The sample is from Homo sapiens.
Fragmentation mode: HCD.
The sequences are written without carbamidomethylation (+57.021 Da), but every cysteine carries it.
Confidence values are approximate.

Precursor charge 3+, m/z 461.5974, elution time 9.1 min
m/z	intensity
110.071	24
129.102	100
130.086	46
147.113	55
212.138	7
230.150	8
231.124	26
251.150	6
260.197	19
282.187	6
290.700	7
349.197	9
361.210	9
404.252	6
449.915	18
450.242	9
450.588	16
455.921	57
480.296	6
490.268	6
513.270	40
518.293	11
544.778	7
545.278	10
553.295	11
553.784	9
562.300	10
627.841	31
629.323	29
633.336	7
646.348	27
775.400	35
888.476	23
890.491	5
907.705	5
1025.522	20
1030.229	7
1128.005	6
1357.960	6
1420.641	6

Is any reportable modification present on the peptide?
No, none.

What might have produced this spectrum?
1. KTKHLEQNGSLK (prob. 99%)

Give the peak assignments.
147.11 y1, 260.20 y2, 404.25 y4, 518.29 y5, 646.35 y6, 775.40 y7, 888.48 y8, 1025.52 y9, 513.27 y9 2+, 627.84 y11 2+, 230.15 b2, 490.27 b8 2+, 562.30 b10 2+, 129.10 y1-H2O, 130.09 y1-NH3, 629.32 y6-NH3, 212.14 b2-H2O, 553.30 b10-H2O 2+, 553.78 b10-NH3 2+, 455.92 precursor-NH3 3+, 251.15 int. HL, 110.07 imm. H

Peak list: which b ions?
b2, b8 and b10.

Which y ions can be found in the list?
y1, y2, y4, y5, y6, y7, y8, y9 and y11.

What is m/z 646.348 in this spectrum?
m/z 646.348: y6, the last 6 residues (QNGSLK), charge 1+.